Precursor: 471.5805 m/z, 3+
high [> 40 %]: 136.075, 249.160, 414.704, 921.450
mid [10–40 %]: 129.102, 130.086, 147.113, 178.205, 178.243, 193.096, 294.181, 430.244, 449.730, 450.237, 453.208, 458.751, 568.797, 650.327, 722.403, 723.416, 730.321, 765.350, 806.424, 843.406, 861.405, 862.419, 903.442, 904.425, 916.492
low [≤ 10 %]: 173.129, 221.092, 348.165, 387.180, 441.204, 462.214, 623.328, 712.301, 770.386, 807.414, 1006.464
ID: LYGYGHTDVLFK, almost certain
Explained intensity: 52%
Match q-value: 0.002
Protein match: Uncharacterized protein (I4F81_012801, A0ACC3CK76)
Matched peaks:
mz,ion
136.08,imm(Y)
249.16,a2
294.18,y2
147.11,y1
129.10,y1-H2O
193.10,int. YG-CO
650.33,y11^2+
722.40,y6
568.80,y10^2+
453.21,int. HTDV
130.09,y1-NH3
916.49,y8
430.24,y7^2+
458.75,y8^2+
450.24,y8-NH3^2+
1006.46,b9
221.09,int. YG

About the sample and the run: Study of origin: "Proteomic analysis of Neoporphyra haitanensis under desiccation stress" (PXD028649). Origin (species): Pyropia haitanensis. Conditions of this sample: material: thalli; treatment: hydrated (control). Digested with trypsin. Instrument = Orbitrap Fusion Lumos; fragmentation = HCD.